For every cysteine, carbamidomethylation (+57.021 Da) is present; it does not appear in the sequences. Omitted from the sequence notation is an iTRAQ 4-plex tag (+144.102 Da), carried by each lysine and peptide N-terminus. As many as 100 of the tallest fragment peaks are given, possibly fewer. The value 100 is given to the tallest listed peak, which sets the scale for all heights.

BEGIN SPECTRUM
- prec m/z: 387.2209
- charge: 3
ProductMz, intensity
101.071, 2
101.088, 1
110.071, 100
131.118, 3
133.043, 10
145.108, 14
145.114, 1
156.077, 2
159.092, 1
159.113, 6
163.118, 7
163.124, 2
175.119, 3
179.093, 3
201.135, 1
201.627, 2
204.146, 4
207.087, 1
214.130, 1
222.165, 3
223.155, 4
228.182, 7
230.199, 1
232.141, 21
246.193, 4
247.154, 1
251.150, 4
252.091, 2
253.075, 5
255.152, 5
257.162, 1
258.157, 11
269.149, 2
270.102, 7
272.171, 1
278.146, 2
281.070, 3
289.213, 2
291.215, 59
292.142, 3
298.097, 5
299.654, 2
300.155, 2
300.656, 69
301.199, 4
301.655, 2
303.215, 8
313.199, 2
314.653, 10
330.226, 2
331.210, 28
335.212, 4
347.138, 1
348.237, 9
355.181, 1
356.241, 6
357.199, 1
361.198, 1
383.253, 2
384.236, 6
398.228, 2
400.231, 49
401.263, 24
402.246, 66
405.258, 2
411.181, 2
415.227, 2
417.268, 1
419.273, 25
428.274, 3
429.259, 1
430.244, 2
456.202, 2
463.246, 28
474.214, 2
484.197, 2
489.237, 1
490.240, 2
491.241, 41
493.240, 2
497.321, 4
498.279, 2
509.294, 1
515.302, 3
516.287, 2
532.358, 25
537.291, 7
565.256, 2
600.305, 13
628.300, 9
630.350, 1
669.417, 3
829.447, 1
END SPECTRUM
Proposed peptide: SVCHLQK
Confidence: confident
Modified residues: only the fixed ones | Precursor error: -1.2 ppm | Matched intensity: 65% | Cleavages seen: 6 of 6 | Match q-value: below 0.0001 | Protein match: Annexin A2 (Anxa2, P07356) | Species: Mus musculus | Measured neutral mass: 1158.641 Da | Stretches of unproven order: none
Labelled peaks: {"immonium Q": 101.071, "immonium H": 110.071, "immonium C(cam)": 133.043, "tag ion": 145.108, "y2-NH3++": 201.627, "a1": 204.146, "internal-HL-CO": 223.155, "b1": 232.141, "internal-HL": 251.150, "internal-CH-CO": 270.102, "y1": 291.215, "internal-CH": 298.097, "a2": 303.215, "b2-H2O": 313.199, "b4++": 314.653, "b2": 331.210, "y4++": 335.212, "y2-H2O": 401.263, "y2-NH3": 402.246, "internal-CHL": 411.181, "y5++": 415.227, "y2": 419.273, "a3": 463.246, "b3": 491.241, "y3": 532.358, "a4": 600.305, "b4": 628.300, "y4": 669.417, "y5": 829.447}

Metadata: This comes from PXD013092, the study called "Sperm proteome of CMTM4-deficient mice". Origin (species): Mus musculus. The sample: material: sperm; itraq mix: Cmtm4 knockout and wild type. Digested with trypsin. Mass spectrometer used: Q Exactive.